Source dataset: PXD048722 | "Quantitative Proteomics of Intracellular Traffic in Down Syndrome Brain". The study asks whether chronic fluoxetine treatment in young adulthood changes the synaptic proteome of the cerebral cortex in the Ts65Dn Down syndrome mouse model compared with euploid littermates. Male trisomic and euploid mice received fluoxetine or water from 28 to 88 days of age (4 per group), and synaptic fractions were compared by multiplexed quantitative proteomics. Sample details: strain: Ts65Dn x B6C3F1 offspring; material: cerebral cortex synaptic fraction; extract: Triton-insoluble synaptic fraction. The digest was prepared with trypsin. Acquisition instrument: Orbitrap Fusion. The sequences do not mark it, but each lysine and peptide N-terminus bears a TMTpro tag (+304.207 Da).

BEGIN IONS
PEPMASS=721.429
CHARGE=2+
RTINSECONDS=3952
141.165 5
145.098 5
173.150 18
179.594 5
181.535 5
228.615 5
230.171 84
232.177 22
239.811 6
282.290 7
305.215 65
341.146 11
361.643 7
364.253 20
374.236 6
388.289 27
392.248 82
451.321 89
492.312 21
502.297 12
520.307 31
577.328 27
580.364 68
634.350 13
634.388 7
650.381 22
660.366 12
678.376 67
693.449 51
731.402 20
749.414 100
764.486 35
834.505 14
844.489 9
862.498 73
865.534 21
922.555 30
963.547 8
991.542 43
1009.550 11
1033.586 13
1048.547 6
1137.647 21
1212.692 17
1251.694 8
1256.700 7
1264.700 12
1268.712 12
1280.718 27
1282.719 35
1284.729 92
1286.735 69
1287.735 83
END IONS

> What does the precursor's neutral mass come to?
First m/z − 1.00728, then × 2: 1440.843 Da.

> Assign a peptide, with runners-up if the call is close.
SQGTALEK (99%)

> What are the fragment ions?
305.215 (intact tag), 364.253 (a1), 374.236 (y4-NH3^2+), 392.248 (b1), 451.321 (y1), 492.312 (a2), 502.297 (b2-H2O), 520.307 (b2), 577.328 (b3), 580.364 (y2), 650.381 (a4), 660.366 (b4-H2O), 678.376 (b4), 693.449 (y3), 731.402 (b5-H2O), 749.414 (b5), 764.486 (y4), 834.505 (a6), 844.489 (b6-H2O), 862.498 (b6), 865.534 (y5), 922.555 (y6), 963.547 (a7), 991.542 (b7), 1033.586 (y7-NH3)

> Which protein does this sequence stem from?
Malate dehydrogenase, cytoplasmic (Mdh1, P14152), residues 111 to 118.